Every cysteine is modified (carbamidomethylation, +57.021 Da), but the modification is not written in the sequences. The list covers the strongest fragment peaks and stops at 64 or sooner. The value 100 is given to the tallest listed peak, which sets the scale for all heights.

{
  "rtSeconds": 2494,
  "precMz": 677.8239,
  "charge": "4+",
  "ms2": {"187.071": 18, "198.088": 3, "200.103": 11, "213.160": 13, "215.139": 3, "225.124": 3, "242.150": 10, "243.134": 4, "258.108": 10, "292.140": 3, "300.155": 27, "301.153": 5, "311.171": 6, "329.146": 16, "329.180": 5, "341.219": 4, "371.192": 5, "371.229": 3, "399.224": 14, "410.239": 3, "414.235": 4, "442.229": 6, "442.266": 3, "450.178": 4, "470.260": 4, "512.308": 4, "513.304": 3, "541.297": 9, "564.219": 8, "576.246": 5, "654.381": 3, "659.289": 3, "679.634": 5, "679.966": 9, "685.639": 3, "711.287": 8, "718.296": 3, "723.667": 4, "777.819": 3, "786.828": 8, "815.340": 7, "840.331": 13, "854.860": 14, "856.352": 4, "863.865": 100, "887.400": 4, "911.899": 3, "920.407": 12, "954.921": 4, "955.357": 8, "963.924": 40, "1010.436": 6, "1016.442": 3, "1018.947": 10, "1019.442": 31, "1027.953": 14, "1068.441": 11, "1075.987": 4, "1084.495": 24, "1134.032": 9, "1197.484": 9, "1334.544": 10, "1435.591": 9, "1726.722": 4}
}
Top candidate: AAGEIVIQSLPGHTHELDEFNCDR
Confidence: 99%
Other contenders: nothing close
Chemical formula: C115H178N34O40S
Precursor error: +0.2 ppm
Intensity explained: 92%
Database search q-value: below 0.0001
Source protein: ATP phosphoribosyltransferase regulatory subunit (hisZ, Q0K971)
Position in protein: 346-369
Species: Cupriavidus necator
Precursor neutral mass: 2707.266 Da
Order not fixed by the main ion series: A1-G3, C22-R24
Explained peaks: y14++ = 863.865, y16++ = 963.924, y17-NH3++ = 1019.442, internal GEI = 300.155, y18++ = 1084.495, internal GE = 187.071, b4 = 329.146, y17++ = 1027.953, y14-H2O++ = 854.860, internal GEIV = 399.224, y6 = 840.331, internal IV = 213.160, y15++ = 920.407, y8 = 1068.441, b3 = 200.103, y17-H2O++ = 1018.947, internal AGE = 258.108, y10 = 1334.544, internal IQ = 242.150, y9 = 1197.484, y11 = 1435.591, b6 = 541.297, y19++ = 1134.032, y5 = 711.287, y12++ = 786.828, y7 = 955.357, y4 = 564.219, y13++ = 815.340, internal IQS-H2O = 311.171, b5 = 442.229, internal AGEI = 371.192, y14+++ = 576.246, a4 = 301.153, internal IQS = 329.180, y16-H2O++ = 954.921, y14 = 1726.722, y3 = 450.178, a5 = 414.235, internal VIQ = 341.219, y18-NH3++ = 1075.987, internal EI = 243.134, internal PGHTHE = 659.289, y12-H2O++ = 777.819, y11++ = 718.296, y17+++ = 685.639, internal PGH = 292.140, b7 = 654.381, a6 = 513.304, y15-NH3++ = 911.899, internal EI-CO = 215.139, internal IQSL = 442.266, internal EI-H2O = 225.124

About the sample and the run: Sample organism: Cupriavidus necator H16. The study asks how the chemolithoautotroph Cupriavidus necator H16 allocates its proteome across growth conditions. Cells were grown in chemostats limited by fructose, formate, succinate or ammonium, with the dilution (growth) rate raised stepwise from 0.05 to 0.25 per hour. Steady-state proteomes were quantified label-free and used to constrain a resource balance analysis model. Proteins were subjected to digestion with trypsin. Peptides were fragmented with HCD and the spectra were recorded on Q Exactive HF.